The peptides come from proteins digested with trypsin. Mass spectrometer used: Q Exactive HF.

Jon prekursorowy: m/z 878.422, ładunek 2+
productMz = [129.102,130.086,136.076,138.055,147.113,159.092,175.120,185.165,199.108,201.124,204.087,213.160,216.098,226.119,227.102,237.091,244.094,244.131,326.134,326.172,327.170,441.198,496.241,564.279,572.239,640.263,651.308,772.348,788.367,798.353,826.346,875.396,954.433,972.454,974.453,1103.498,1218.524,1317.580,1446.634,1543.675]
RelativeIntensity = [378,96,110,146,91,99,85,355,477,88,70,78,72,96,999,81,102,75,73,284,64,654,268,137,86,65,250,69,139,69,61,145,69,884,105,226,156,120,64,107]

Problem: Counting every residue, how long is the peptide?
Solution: Number of residues: 16.

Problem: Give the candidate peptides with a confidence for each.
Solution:
1. VIPEVDMPSHSSSGWK (near certain)

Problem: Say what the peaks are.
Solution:
y1-H2O: 129.102
y1-NH3: 130.086
y1: 147.113
immonium W: 159.092
a2: 185.165
internal PE-CO: 199.108
b2: 213.160
internal PE: 227.102
internal PEV: 326.172
internal PEVD: 441.198
y5: 564.279
internal PEVDM: 572.239
y6: 651.308
y14(2+): 772.348
y7: 788.367
y8: 875.396
y9-H2O: 954.433
y9: 972.454
y10: 1103.498
y11: 1218.524
y12: 1317.580
y13: 1446.634
y14: 1543.675

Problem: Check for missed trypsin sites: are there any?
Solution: It has none.

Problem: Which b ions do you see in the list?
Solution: b2.

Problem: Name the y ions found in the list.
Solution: y1, y5, y6, y7, y8, y9, y10, y11, y12, y13 and y14.

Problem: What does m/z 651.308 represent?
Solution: The ion observed at m/z 651.308 is y6. It represents the last 6 residues (SSSGWK), charge 1+.